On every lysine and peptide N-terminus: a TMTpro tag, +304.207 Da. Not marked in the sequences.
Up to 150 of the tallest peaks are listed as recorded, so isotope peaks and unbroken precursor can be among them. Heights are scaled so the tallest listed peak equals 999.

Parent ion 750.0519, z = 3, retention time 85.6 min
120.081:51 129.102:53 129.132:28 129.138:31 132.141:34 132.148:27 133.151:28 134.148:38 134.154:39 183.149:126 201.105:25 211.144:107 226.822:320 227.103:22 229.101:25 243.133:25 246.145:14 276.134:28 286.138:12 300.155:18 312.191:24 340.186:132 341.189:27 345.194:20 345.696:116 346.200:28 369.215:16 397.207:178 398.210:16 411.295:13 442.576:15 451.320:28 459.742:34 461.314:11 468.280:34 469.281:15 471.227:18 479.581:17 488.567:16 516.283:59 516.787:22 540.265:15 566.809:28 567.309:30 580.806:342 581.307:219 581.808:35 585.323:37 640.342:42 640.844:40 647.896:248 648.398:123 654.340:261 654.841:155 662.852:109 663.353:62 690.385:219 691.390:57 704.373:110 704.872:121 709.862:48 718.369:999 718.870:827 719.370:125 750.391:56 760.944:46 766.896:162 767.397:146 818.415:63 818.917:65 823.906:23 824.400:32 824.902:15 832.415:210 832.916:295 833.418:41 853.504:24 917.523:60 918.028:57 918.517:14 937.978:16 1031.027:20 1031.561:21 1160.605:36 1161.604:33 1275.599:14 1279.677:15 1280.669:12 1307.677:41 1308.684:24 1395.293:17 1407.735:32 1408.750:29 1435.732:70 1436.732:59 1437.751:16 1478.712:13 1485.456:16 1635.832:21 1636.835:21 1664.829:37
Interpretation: RNDPMLEFQPMPLEGVA - 99%
Modified residues: only the fixed ones; Molecular formula: C93[13C]7H159N23[15N]2O29S2; Monoisotopic mass: 2247.1353 Da; Error: -0.6 ppm; Cleavages seen: 10 of 16; Measured neutral mass: 2247.134 Da
Matched peaks: 718.369 b9^2+, 718.870 b9^2+ isotope, 580.806 b7^2+, 832.916 b11^2+ isotope, 654.340 b8^2+, 690.385 b3, 581.307 b7^2+ isotope, 832.415 b11^2+, 397.207 int(PLEG), 766.896 b10^2+, 654.841 b8^2+ isotope, 767.397 b10^2+ isotope, 340.186 int(PLE), 183.149 int(PL-28), 719.370 b9^2+ 2nd isotope, 345.696 b3^2+, 211.144 int(PL), 1435.732 b9, 1436.732 b9 isotope, 516.283 b6^2+, 691.390 b3 isotope, 120.081 imm F, 709.862 b9-17^2+, 833.418 b11^2+ 2nd isotope, 1307.677 b8, 134.154 reporter ion, 134.148 reporter ion, 585.323 y6, 1160.605 b7, 581.808 b7^2+ 2nd isotope, 459.742 b5^2+, 132.141 reporter ion, 1161.604 b7 isotope, 1407.735 a9, 824.400 b11-17^2+ isotope, 129.138 reporter ion, 567.309 y6-18, 1408.750 a9 isotope, 276.134 int(FQ), 129.132 reporter ion, 133.151 reporter ion, 346.200 b3^2+ isotope, 132.148 reporter ion, 341.189 int(PLE) isotope, 229.101 int(PM), 243.133 int(LE), 201.105 int(PM-28), 1308.684 b8 isotope, 823.906 b11-17^2+, 516.787 b6^2+ isotope, 1031.561 b6, 300.155 int(LEG), 471.227 int(PMLE), 398.210 int(PLEG) isotope, 824.902 b11-17^2+ 2nd isotope, 1279.677 a8, 246.145 y3, 286.138 int(EGV), 461.314 b1

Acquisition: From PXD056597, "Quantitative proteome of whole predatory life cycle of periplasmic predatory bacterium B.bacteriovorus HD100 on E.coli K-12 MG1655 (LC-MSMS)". Derived from Bdellovibrio bacteriovorus HD100. Recorded for this sample: strain: HD100 and K-12 MG1655; material: cell pellet; genotype: wild type; medium: Ca/HEPES buffer. Peptides were produced with trypsin as the protease. The peptides were measured on Orbitrap Fusion Lumos.